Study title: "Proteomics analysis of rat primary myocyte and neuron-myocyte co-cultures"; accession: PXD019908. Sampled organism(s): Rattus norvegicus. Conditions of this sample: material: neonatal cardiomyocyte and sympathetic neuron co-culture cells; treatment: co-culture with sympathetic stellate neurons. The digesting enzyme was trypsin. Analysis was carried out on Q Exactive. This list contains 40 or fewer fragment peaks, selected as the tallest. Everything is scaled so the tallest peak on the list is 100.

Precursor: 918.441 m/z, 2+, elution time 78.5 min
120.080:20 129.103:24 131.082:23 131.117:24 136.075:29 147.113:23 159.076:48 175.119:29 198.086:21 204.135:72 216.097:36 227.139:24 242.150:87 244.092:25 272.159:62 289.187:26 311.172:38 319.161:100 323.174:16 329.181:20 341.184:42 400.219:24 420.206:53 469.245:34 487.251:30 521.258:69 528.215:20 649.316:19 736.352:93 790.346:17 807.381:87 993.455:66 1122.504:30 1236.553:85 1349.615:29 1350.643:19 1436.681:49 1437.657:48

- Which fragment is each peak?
  319.161  y3
736.352  y7
807.381  y8
242.150  internal LQ
1236.553  y11
204.135  y2
521.258  y5
993.455  y9
272.159  b3
420.206  y4
1436.681  y13
159.076  b2
311.172  internal LQS-H2O
216.097  internal QS
469.245  b5-H2O
1122.504  y10
487.251  b5
1349.615  y12
244.092  internal NE
129.103  y1-H2O
400.219  b4
131.082  a2
147.113  y1
198.086  internal QS-H2O
329.181  internal LQS
649.316  y6
790.346  y8-NH3

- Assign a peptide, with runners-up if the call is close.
  #1 SALQSINEWASQTTDGK	high, 99%

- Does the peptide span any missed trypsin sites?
  Missed cleavages: none.